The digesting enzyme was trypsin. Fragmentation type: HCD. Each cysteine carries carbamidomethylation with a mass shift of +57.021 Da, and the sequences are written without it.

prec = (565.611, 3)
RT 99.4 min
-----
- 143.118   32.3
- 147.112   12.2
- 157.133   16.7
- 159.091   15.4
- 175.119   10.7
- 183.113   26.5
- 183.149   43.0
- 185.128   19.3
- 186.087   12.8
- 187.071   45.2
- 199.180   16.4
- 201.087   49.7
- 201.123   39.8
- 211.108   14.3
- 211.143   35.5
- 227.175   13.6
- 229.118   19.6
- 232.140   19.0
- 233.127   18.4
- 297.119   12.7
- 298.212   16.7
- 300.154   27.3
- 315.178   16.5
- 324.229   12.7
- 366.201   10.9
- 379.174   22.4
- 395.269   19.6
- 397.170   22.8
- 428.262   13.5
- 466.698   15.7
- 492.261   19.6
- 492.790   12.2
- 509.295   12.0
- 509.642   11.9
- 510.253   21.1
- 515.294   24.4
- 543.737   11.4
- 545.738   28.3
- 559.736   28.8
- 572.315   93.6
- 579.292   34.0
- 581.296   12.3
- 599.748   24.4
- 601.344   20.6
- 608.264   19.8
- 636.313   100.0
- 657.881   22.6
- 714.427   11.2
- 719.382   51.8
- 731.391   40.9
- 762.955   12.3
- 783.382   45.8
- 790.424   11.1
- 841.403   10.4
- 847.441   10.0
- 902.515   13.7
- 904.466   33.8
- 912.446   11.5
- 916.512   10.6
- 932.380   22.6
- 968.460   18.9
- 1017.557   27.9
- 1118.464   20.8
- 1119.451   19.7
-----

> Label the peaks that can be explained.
{"y1": 175.119, "y2": 232.140, "y3": 379.174, "y4": 492.261, "y5": 579.292, "y6": 636.313, "y7": 783.382, "y10": 968.460, "b2": 229.118, "b9": 841.403, "b10": 912.446, "y3-CH4SO": 315.178, "y4-CH4SO": 428.262, "y5-CH4SO": 515.294, "y6-CH4SO": 572.315, "y7-CH4SO": 719.382, "y8-CH4SO": 790.424, "y9-CH4SO": 847.441, "y10-CH4SO": 904.466, "b2-H2O": 211.108, "b4-H2O": 397.170, "b5-H2O": 510.253, "b6-H2O": 581.296, "a2": 201.123, "GGA internal": 186.087, "GEL internal": 300.154}

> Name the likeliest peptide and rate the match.
EVGELAQGGAFGSIM[+15.9949]GR
Posterior probability: 0.99

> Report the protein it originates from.
fructose-bisphosphate aldolase (fba, Q6MKP8, Bdellovibrio bacteriovorus), residues 265 to 281.